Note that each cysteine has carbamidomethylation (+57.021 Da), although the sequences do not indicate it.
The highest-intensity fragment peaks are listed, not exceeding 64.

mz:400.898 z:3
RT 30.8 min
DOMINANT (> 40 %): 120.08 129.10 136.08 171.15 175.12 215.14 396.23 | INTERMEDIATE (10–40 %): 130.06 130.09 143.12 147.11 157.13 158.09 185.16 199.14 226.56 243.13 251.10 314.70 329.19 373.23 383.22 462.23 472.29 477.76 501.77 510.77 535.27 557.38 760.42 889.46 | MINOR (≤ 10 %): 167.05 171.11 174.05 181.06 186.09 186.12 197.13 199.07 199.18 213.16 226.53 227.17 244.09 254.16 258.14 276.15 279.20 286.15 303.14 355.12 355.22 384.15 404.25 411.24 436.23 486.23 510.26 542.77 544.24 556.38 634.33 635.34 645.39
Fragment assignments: y1 (147.11); y2 (276.15); y3 (404.25); y5 (645.39); y6 (760.42); y7 (889.46); y8++ (501.77); b2 (199.14); y1-H2O (129.10); y1-NH3 (130.09); y2-H2O (258.14); y7-H2O++ (436.23); a2 (171.15)
Best hit: VVLEDQLKEK
Est. probability: 99%
Modified residues: none; Share of listed intensity explained: 28%; Backbone bonds with an ion: 7 of 9; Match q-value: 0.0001; Residues the ladder does not order: Q6-L7

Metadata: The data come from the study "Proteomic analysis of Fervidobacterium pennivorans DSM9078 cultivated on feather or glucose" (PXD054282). Organism of origin: Fervidobacterium pennivorans DSM 9078. Recorded for this sample: strain: DSM 9078; genome: CP003260. Protease: trypsin. The mass spectrometer was Orbitrap Exploris 480.